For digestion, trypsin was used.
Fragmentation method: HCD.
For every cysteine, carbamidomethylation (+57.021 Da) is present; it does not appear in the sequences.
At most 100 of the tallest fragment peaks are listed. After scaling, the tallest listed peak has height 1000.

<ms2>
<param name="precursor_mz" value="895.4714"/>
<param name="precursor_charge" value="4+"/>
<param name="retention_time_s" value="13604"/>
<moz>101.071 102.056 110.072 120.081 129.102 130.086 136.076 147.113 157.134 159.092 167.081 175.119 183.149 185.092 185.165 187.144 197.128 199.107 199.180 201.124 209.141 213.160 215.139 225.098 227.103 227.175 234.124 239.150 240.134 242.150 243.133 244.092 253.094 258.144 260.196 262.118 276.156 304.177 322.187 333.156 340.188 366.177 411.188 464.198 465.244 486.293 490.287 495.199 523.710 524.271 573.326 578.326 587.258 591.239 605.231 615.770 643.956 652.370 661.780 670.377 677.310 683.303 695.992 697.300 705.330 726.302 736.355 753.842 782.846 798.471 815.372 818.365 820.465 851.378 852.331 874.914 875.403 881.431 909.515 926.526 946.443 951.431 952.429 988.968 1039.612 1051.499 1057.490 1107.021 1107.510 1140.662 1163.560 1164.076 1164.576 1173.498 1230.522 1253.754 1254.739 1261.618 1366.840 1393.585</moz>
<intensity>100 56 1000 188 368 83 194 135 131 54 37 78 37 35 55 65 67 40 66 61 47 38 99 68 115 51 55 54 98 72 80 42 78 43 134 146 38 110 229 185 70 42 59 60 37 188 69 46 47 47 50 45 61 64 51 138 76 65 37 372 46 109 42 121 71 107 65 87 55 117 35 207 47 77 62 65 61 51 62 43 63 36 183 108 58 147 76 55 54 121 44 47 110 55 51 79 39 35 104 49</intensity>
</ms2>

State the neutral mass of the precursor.
Result 3577.856 Da; calc: (m/z − 1.00728) × 4.

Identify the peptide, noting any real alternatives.
ALHYGRECAN[+0.9840]GYLELLDHVLLTLQKPSPELK
Confidence: very strong, 99%

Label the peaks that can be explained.
101.07: immonium Q | 102.06: immonium E | 110.07: immonium H | 129.10: y1-H2O | 130.09: y1-NH3 | 136.08: immonium Y | 147.11: y1 | 157.13: a2 | 167.08: internal PS-H2O | 185.09: internal PS | 185.17: internal VL-CO | 187.14: internal LT-CO | 197.13: internal LT-H2O | 199.11: internal PE-CO | 199.18: internal LL-CO | 213.16: internal VL | 215.14: internal LT | 225.10: internal DH-CO | 227.10: internal PE | 227.18: internal LL | 234.12: b4-H2O++ | 242.15: internal LQ | 243.13: internal LE | 244.09: internal AN[+0.9840]G | 253.09: internal DH | 260.20: y2 | 304.18: b3-H2O | 322.19: b3 | 340.19: internal PEL | 366.18: internal LDH | 411.19: internal PSPE | 465.24: internal LDHV | 486.29: y4 | 524.27: internal PSPEL | 573.33: y5 | 587.26: b10++ | 615.77: b11++ | 652.37: y6-H2O | 670.38: y6 | 697.30: b12++ | 705.33: b18+++ | 753.84: b13++ | 798.47: y7 | 818.37: b14++ | 874.91: b15++ | 926.53: y8 | 988.97: b17++ | 1039.61: y9 | 1057.49: b18++ | 1107.02: b19++ | 1140.66: y10 | 1163.56: b20++ | 1173.50: b10 | 1230.52: b11 | 1253.75: y11 | 1261.62: b22-H2O++ | 1366.84: y12 | 1393.59: b12

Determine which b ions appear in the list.
b3, b10, b11, b12, b13, b14, b15, b17, b18, b19 and b20.

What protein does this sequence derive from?
Talin-1 (TLN1, Q9Y490), residues 2236 to 2266.